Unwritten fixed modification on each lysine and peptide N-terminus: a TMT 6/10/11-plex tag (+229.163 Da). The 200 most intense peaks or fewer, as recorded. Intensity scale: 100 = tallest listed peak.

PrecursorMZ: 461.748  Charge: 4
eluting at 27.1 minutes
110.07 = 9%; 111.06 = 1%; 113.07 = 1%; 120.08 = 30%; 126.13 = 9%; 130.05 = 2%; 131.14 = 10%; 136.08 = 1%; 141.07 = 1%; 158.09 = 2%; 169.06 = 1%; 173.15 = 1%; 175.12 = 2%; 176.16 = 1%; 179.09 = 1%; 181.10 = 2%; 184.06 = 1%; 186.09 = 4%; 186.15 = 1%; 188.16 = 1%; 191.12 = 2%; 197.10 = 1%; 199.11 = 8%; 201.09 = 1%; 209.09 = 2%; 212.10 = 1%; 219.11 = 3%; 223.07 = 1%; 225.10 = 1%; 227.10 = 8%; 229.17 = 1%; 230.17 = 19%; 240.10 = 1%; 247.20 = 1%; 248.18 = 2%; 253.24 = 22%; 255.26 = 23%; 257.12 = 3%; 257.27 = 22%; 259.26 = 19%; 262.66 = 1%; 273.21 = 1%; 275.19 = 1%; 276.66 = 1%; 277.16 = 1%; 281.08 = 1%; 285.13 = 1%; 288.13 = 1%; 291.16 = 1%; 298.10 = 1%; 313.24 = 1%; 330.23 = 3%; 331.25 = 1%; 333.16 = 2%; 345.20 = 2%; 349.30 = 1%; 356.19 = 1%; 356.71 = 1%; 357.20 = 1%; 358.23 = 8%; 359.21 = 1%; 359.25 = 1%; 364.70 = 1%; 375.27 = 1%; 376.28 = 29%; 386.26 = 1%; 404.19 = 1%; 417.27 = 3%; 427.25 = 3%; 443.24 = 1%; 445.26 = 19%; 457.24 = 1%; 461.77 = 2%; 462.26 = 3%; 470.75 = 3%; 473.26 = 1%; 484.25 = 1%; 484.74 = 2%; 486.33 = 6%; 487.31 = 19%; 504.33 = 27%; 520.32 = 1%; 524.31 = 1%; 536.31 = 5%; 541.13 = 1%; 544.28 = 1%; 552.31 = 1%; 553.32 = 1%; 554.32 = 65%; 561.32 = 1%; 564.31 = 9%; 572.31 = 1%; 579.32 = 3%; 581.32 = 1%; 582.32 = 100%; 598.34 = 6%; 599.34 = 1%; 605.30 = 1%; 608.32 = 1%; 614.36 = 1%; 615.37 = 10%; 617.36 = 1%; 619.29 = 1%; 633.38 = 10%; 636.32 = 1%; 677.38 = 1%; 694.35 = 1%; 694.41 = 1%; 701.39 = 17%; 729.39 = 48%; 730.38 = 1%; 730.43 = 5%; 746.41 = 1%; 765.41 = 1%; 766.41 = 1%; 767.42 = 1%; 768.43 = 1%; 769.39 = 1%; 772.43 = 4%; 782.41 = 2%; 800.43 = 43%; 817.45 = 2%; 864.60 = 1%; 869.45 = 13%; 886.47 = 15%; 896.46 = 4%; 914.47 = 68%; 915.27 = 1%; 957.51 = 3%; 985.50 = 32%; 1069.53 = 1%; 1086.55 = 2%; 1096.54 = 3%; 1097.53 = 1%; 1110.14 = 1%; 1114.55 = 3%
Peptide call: QSHFANAEPEQK, probability 0.99
Modifications: only the fixed ones | Molecular formula: C75[13C]8H128N20[15N]2O25 | Theoretical neutral mass: 1842.9630 Da | Protein: Convicilin (cvc, Q9M3X6) | Position in protein: 583-594 | Precursor neutral mass: 1842.963 Da
Peaks accounted for: imm(H) 110.07; imm(F) 120.08; reporter 126.13; reporter 131.14; int. AN-CO 158.09; int. AN 186.09; int. FA-CO 191.12; int. SH-CO 197.10; int. EP-CO 199.11; int. AE 201.09; int. EP-H2O 209.09; int. FA 219.11; int. SH 225.10; int. EP 227.10; intact tag 230.17; int. ANA 257.12; int. HF 285.13; a1 330.23; int. FAN 333.16; b4-H2O(2+) 356.19; y4-H2O(2+) 356.71; y4-NH3(2+) 357.20; b1 358.23; y1-NH3 359.25; y1 376.28; int. FANA 404.19; a2 417.27; b2-H2O 427.25; b2 445.26; b7-H2O(2+) 484.25; b7-NH3(2+) 484.74; y2-H2O 486.33; y2-NH3 487.31; y2 504.33; a3 554.32; b3-H2O 564.31; b3 582.32; y3-H2O 615.37; y3 633.38; a4 701.39; b4 729.39; y4 730.43; a5 772.43; b5-H2O 782.41; b5 800.43; a6 886.47; b6-H2O 896.46; b6 914.47; a7 957.51; b7 985.50; a8 1086.55; b8-H2O 1096.54; b8-NH3 1097.53; b8 1114.55

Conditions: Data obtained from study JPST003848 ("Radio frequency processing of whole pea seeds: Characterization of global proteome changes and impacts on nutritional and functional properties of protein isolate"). Sample: Lathyrus oleraceus subsp. oleraceus. Conditions of this sample: material: seed protein isolate. Proteins were digested with trypsin. Acquisition instrument: Q Exactive.